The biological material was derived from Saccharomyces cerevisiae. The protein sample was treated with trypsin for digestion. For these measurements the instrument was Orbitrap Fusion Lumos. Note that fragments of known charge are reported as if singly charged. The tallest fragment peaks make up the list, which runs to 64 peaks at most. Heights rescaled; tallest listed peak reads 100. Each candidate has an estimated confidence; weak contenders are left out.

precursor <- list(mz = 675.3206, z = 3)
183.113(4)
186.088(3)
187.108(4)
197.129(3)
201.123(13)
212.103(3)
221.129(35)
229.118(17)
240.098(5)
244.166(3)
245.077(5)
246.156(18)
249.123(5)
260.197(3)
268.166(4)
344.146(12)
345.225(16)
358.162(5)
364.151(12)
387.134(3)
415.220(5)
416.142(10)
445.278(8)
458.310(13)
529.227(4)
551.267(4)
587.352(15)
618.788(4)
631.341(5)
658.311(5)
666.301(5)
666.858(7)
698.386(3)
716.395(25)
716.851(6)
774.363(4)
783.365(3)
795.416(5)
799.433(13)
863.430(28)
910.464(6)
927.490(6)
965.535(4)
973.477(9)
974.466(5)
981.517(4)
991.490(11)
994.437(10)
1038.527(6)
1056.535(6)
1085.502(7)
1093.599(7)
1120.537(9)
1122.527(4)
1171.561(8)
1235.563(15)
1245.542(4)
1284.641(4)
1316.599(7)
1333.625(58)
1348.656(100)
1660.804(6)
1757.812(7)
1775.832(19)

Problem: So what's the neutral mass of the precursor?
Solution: The calculation (m/z − 1.00728) × 3 returns 2022.940 Da.

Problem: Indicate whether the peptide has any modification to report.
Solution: No, nothing to report.

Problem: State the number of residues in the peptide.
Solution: Peptide length = 18 residues.

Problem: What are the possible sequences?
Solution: {"TFDIDVPNKDNVDETSSK": "99%"}

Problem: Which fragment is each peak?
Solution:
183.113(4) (unassigned)
186.088(3) (unassigned)
187.108(4) (unassigned)
197.129(3) (unassigned)
201.123(13) (unassigned)
212.103(3) (unassigned)
221.129(35) (a2)
229.118(17) (unassigned)
240.098(5) (unassigned)
244.166(3) (unassigned)
245.077(5) (unassigned)
246.156(18) (unassigned)
249.123(5) (b2)
260.197(3) (unassigned)
268.166(4) (unassigned)
344.146(12) (DID internal)
345.225(16) (unassigned)
358.162(5) (unassigned)
364.151(12) (b3)
387.134(3) (unassigned)
415.220(5) (unassigned)
416.142(10) (unassigned)
445.278(8) (unassigned)
458.310(13) (unassigned)
529.227(4) (unassigned)
551.267(4) (y5)
587.352(15) (unassigned)
618.788(4) (y11^2)
631.341(5) (unassigned)
658.311(5) (y12-H2O^2)
666.301(5) (y6)
666.858(7) (unassigned)
698.386(3) (unassigned)
716.395(25) (unassigned)
716.851(6) (y13^2)
774.363(4) (y14^2)
783.365(3) (unassigned)
795.416(5) (unassigned)
799.433(13) (unassigned)
863.430(28) (unassigned)
910.464(6) (unassigned)
927.490(6) (unassigned)
965.535(4) (unassigned)
973.477(9) (unassigned)
974.466(5) (unassigned)
981.517(4) (unassigned)
991.490(11) (unassigned)
994.437(10) (y9)
1038.527(6) (unassigned)
1056.535(6) (unassigned)
1085.502(7) (unassigned)
1093.599(7) (unassigned)
1120.537(9) (unassigned)
1122.527(4) (y10)
1171.561(8) (unassigned)
1235.563(15) (unassigned)
1245.542(4) (unassigned)
1284.641(4) (unassigned)
1316.599(7) (y12-NH3)
1333.625(58) (y12)
1348.656(100) (unassigned)
1660.804(6) (y15)
1757.812(7) (y16-H2O)
1775.832(19) (y16)

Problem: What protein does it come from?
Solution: Uncharacterized protein YFR016C (YFR016C, P43597), residues 264 to 281.

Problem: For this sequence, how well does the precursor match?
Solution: Against the calculated m/z of 675.3200, the error is +0.9 ppm.

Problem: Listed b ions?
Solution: b2 and b3.

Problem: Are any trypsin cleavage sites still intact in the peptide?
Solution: n = 1; after K9.